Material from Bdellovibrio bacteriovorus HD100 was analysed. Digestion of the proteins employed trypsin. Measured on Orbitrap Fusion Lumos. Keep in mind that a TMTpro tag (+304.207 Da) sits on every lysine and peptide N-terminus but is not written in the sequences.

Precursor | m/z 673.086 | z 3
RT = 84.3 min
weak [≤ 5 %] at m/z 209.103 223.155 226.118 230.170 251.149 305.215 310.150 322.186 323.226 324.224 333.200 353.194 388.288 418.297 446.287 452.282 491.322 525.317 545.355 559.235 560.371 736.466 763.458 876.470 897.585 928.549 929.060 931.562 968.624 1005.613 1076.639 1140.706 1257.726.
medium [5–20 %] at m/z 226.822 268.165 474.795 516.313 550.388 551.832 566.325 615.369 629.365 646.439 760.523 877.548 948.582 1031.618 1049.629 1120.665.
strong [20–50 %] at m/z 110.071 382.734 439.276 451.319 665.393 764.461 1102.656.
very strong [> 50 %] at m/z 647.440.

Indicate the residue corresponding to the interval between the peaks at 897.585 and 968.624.
Gap of 71.039 observed, consistent with residue mass 71.037 for alanine (A).

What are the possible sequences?
FNVVLATAHLPVK (99%)

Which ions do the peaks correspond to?
110.071: Imm-H; 209.103: int AH; 223.155: int HL-CO; 251.149: int HL; 305.215: whole tag; 310.150: int TAH; 322.186: int AHL; 324.224: y3++; 451.319: y1; 452.282: b1; 550.388: y2; 566.325: b2; 629.365: b9++; 647.440: y3; 665.393: b3; 736.466: a4; 760.523: y4; 764.461: b4; 877.548: b5; 897.585: y5; 931.562: b6-NH3; 948.582: b6; 968.624: y6; 1031.618: b7-H2O; 1049.629: b7; 1102.656: b8-H2O; 1120.665: b8; 1140.706: y8; 1257.726: b9

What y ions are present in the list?
y1, y2, y3, y4, y5, y6 and y8.

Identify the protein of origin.
Pyridoxal phosphate biosynthetic protein (pdxA, Q3V7R5), residues 145 to 157.